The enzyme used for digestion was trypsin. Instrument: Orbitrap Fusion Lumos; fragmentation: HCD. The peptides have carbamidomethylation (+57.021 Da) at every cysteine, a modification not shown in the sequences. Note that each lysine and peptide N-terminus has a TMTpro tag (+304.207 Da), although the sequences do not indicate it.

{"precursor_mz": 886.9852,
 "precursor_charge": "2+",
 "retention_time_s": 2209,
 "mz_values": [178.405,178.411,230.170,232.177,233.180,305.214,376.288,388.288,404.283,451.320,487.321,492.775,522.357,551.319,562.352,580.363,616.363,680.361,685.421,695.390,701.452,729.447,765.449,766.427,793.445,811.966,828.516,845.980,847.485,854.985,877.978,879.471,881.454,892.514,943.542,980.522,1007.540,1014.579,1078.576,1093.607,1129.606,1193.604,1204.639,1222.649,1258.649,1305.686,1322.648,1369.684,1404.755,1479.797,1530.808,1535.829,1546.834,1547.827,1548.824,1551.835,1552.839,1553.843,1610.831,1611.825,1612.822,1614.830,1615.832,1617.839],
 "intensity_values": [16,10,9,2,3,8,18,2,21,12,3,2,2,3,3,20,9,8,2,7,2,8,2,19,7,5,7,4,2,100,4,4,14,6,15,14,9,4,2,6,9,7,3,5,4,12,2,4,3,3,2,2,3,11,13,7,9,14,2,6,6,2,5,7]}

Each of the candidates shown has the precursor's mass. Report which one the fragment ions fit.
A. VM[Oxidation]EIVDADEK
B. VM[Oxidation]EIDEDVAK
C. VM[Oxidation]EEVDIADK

Answer: A

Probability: 99%
Peaks accounted for: 451.320 -> y1, 580.363 -> y2, 695.390 -> y3, 766.427 -> y4, 881.454 -> y5, 980.522 -> y6, 1093.607 -> y7, 1222.649 -> y8, 1369.684 -> y9, 404.283 -> b1, 551.319 -> b2, 680.361 -> b3, 793.445 -> b4, 892.514 -> b5, 1007.540 -> b6, 1078.576 -> b7, 1193.604 -> b8, 1322.648 -> b9, 562.352 -> y2-H2O, 1204.639 -> y8-H2O, 1305.686 -> y9-CH4SO, 487.321 -> b2-CH4SO, 616.363 -> b3-CH4SO, 729.447 -> b4-CH4SO, 828.516 -> b5-CH4SO, 943.542 -> b6-CH4SO, 1014.579 -> b7-CH4SO, 1129.606 -> b8-CH4SO, 1258.649 -> b9-CH4SO, 376.288 -> a1, 765.449 -> a4, 854.985 -> prec-CH4SO++, 877.978 -> prec-H2O++, 305.214 -> intact tag